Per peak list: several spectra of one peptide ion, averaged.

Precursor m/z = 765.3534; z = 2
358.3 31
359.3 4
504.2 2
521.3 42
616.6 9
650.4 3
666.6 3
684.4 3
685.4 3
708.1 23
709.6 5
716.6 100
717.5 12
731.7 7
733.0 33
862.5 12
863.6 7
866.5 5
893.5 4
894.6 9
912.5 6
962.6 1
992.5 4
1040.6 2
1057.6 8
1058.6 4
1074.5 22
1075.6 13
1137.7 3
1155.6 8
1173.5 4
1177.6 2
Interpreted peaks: 358.3: y3, 521.3: y4, 862.5: y7, 504.2: y4-NH3, 616.6: y11-H3PO4^2+, 650.4: b6-H2O, 684.4: b7-H3PO4, 992.5: b9-NH3, 1074.5: b10-H3PO4, 1155.6: b10-NH3, 716.6: precursor-H3PO4^2+, 359.3: y3 isotope, 863.6: y7 isotope, 1075.6: b10-H3PO4 isotope
Best hit: SIS[Phospho]NSVNNIYPNK
Confidence: 0.40
Next best: S[Phospho]ISNSVNNIYPNK - 0.30; SISNS[Phospho]VNNIYPNK - 0.20
These differ only in where the modification sits.

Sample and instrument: Derived from Plasmodium falciparum. Method used for fragmentation: CID. Fragment m/z values are accurate only to about 0.5.